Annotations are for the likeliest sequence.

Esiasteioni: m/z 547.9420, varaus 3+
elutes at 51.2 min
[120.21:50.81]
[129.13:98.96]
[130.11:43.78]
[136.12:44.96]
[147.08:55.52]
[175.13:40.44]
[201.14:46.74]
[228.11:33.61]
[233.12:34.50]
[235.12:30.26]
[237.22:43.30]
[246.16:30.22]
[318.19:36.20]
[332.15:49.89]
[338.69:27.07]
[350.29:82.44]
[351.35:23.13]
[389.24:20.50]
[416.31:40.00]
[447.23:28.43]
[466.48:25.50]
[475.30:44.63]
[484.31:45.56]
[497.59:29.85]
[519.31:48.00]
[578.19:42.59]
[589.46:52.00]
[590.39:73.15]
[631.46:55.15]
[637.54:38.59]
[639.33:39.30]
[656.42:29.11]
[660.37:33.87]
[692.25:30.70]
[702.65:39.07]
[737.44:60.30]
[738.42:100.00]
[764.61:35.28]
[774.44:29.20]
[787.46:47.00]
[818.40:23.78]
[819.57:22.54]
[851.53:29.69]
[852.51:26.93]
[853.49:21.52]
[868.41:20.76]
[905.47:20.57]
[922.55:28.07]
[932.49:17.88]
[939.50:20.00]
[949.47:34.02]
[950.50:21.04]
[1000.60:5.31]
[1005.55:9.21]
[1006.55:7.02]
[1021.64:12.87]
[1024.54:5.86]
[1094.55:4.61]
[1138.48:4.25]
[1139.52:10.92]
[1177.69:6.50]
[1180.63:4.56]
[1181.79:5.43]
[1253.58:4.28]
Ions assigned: 147.08 y1 +K, 246.16 y2 +V, 519.31 y5 +SGE, 590.39 y6 +A, 737.44 y7 +F, 868.41 y8 +M, 939.50 y9 +A, 1139.52 y11 +PC, 1253.58 y12 +N, 389.24 b3 +LFK, 774.44 b7, 905.47 b8 +M, 129.13 y1-H2O, 228.11 y2-H2O, 851.53 y8-NH3, 922.55 y9-NH3, 233.12 a2, 120.21 Imm-F
Call: LFKNPCAMFASGEVK
Est. probability: 0.99
PTMs: none | Elemental formula: C74H116N18O20S2 | Mass error: -0.8 ppm | Share of listed intensity explained: 31% | Cleavages seen: 9 of 14 | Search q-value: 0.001 | Protein match: Supervillin (Svil, Q8K4L3) | Order not shown by the fragments: L1-K3, P5-C6, S11-E13

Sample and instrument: The sample was sourced from Mus musculus. Conditions of this sample: strain: TX1072 female embryonic stem cell line or derived clone; material: embryonic stem cell nuclear extract; extract: anti-FLAG immunoprecipitation, on-bead digest. Peptides were generated by digestion with trypsin. The spectra come from Orbitrap Fusion, and fragmentation was by HCD. The fragment scans are low resolution (about ±0.5 m/z).